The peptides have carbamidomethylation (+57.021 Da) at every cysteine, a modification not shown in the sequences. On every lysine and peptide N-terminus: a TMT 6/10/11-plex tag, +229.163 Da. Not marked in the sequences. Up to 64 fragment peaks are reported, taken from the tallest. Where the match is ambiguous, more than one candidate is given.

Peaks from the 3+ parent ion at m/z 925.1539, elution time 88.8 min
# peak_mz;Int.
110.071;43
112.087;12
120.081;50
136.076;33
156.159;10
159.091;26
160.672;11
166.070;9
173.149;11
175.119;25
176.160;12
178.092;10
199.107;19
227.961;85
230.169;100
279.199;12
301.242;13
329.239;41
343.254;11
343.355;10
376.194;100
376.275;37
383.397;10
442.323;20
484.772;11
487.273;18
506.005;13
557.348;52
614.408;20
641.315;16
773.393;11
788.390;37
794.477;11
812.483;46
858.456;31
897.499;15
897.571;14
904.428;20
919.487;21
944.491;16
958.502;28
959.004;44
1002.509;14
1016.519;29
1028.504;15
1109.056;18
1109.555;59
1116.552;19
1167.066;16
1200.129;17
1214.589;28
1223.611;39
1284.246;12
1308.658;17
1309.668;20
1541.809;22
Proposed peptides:
  VIDWDSGNVTLIWTRPLSDGGSR, good
Modifications: only the fixed ones
Chemical formula: C120[13C]4H194N33[15N]O38
Mass error: +0.0 ppm
Share of listed intensity explained: 45%
Cleavages seen: 10 of 22
Protein: Bent, isoform F (bt, D1YSG0)
Residues whose order the peaks leave open: W4-D5, S6-G7, V9-T14, P16-D19, G20-S22
Matched peaks:
mz,ion
112.087,Imm-R-NH3
159.091,Imm-W
175.119,y1
230.169,cleaved tag
301.242,a1
329.239,b1
376.194,y4
442.323,b2
557.348,b3
788.390,y8
858.456,b5
944.491,y9
958.502,y18++
959.004,y18++ 13C
1002.509,b7
1028.504,y10-NH3
1109.056,y20++
1116.552,b8
1214.589,y11-NH3
1541.809,y14-NH3

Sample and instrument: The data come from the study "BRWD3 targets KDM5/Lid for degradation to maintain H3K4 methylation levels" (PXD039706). Sample from Drosophila melanogaster. The sample: material: embryos; time: 18-24 h after egg laying; extract: anti-HA immunoprecipitation; mixed conditions: BRWD3-HA IP and Oregon-R control IP, 3 replicates each. The protease here was trypsin. The mass spectrometer used was Orbitrap Fusion, with HCD as the fragmentation method.